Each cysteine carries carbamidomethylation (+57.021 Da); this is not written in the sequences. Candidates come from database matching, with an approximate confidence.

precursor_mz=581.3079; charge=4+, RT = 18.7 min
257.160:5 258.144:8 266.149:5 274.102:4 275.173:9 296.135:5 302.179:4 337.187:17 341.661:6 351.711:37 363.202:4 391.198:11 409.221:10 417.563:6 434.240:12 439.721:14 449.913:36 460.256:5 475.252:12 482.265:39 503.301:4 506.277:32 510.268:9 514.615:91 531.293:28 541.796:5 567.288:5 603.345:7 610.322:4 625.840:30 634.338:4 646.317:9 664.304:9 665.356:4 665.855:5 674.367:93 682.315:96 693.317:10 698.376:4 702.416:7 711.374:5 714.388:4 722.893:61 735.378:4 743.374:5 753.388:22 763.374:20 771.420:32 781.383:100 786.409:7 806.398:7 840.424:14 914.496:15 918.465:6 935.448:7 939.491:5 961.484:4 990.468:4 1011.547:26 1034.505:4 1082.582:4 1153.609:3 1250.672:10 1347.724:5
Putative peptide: HASLTGDVPPPPAAPPDVKAEQK, secure
Modifications: none
Molecular formula: C103H164N28O33
Intensity explained: 89%
Measured neutral mass: 2321.202 Da
Stretches of unproven order: H1-S3, P12-A13, A20-E21, Q22-K23
Assignments:
mz,ion
257.160,y2-18
258.144,y2-17
266.149,internal PPA
274.102,internal TGD
275.173,y2
296.135,b3
302.179,y5(2+)
337.187,internal PPAA
341.661,b7(2+)
351.711,y6(2+)
363.202,internal PPPA
391.198,b8(2+)
409.221,b4
417.563,y12(3+)
434.240,internal PPPAA
439.721,b9(2+)
449.913,y13(3+)
460.256,internal PPPPA
475.252,y4
482.265,y14(3+)
506.277,y9(2+)
510.268,b5
514.615,y15(3+)
531.293,internal PPPPAA
541.796,y10(2+)
567.288,b6
603.345,y5
625.840,y12(2+)
664.304,b7-18
665.356,y13-18(2+)
665.855,y13-17(2+)
674.367,y13(2+)
682.315,b7
702.416,y6
722.893,y14(2+)
753.388,b16(2+)
763.374,b8-18
771.420,y15(2+)
781.383,b8
914.496,y8
1011.547,y9
1082.582,y10
1250.672,y12
1347.724,y13

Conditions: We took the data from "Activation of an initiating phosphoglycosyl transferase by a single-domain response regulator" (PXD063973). Biological source: Myxococcus xanthus DK 1622. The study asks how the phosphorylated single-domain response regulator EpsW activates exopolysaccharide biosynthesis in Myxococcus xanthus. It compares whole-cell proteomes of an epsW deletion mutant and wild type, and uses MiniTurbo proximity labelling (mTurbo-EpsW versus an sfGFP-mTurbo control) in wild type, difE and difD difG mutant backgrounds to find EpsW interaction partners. The sample: strain: DK1622 background; material: cells. The digest was prepared with trypsin. The fragmentation method was HCD, and the measurements were made on Orbitrap Exploris 480.